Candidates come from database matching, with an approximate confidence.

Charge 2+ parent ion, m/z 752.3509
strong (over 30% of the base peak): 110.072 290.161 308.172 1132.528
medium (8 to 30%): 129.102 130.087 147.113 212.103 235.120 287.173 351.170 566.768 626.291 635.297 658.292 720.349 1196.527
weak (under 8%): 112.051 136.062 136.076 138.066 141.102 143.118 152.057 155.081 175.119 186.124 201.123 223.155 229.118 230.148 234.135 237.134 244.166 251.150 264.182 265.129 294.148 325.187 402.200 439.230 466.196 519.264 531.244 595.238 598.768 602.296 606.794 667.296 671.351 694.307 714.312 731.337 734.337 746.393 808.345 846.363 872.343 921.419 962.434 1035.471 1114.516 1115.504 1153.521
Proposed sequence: AVHPNLNYEDGM[+15.9949]K [confident]
Molecular formula: C64H98N18O22S
Calculated mass: 1502.6824 Da
Matched intensity: 80%
Organism: Caenorhabditis elegans
Peak identities:
* 110.072 = immonium H
* 129.102 = y1-H2O
* 130.087 = y1-NH3
* 136.076 = immonium Y
* 143.118 = a2
* 147.113 = y1
* 212.103 = internal PN
* 230.148 = y2-CH4SO
* 235.120 = internal HP
* 237.134 = internal VH
* 287.173 = y3-CH4SO
* 290.161 = b3-H2O
* 294.148 = y2
* 308.172 = b3
* 325.187 = internal PNL
* 351.170 = y3
* 402.200 = y4-CH4SO
* 439.230 = internal PNLN
* 466.196 = y4
* 519.264 = b5
* 531.244 = y5-CH4SO
* 566.768 = y10-CH4SO++
* 595.238 = y5
* 598.768 = y10++
* 602.296 = internal PNLNY
* 635.297 = y11-CH4SO++
* 658.292 = y11-H2O++
* 667.296 = y11++
* 694.307 = y6-CH4SO
* 720.349 = precursor-CH4SO++
* 731.337 = internal PNLNYE
* 746.393 = b7
* 808.345 = y7-CH4SO
* 872.343 = y7
* 1035.471 = y9-CH4SO
* 1132.528 = y10-CH4SO
* 1153.521 = b10
* 1196.527 = y10

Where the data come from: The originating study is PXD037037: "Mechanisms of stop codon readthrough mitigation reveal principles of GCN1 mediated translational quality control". Species listed for the study: Caenorhabditis elegans and Homo sapiens. Worm lysates were used for GFP-Trap or UV-crosslinked biotinylated-probe mRNA pull-down. Bound proteins were digested on-bead with the iST kit (trypsin) and measured label-free on a Q Exactive HF. Cleaved with trypsin. Fragmentation by HCD; spectra measured on Q Exactive HF.